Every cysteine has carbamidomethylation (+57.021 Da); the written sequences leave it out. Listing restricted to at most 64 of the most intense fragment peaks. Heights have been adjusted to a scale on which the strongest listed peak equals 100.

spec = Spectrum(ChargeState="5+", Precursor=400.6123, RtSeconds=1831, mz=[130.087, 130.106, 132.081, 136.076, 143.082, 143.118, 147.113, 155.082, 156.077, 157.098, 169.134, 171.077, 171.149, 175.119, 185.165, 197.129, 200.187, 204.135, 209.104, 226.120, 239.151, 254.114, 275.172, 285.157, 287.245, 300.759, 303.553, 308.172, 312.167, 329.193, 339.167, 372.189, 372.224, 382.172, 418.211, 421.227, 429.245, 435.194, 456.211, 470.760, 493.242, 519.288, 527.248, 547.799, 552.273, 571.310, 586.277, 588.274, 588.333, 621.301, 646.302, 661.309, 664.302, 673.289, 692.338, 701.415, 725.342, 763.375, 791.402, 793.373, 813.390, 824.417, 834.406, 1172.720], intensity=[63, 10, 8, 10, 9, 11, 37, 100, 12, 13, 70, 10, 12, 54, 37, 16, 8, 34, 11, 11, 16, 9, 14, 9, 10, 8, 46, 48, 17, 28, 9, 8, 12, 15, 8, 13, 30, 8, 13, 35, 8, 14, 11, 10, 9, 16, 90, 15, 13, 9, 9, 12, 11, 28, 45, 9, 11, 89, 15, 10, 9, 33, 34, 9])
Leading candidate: VAHPN[Deamidated]TAAAAGPVVRPCPGR
Conf.: 0.95
Could also be: -
Mods: deamidation on N5; Theoretical neutral mass: 1998.0218 Da; Error: +1.7 ppm; Intensity explained: 41%; Bond coverage: 12 of 19; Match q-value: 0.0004; From protein: Alpha-2-HS-glycoprotein (AHSG, A0A5F5Q0V8)
Fragment ions: {"143.118": "a2", "175.119": "y1", "226.120": "int(AGP)", "285.157": "int(AAAA)", "308.172": "b3", "312.167": "y3-NH3", "329.193": "y3", "421.227": "y7++", "456.211": "int(PN[Deamidated]TAA)", "470.760": "y8++", "519.288": "y9++", "527.248": "int(PN[Deamidated]TAAA)", "547.799": "y10++", "586.277": "y5", "621.301": "b6", "692.338": "b7", "763.375": "b8", "824.417": "y7-NH3", "834.406": "b9"}

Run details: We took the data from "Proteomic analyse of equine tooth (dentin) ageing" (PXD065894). This sample is of Equus caballus origin. Recorded for this sample: material: dentin. The digestion used trypsin. Acquisition was done on Q Exactive HF.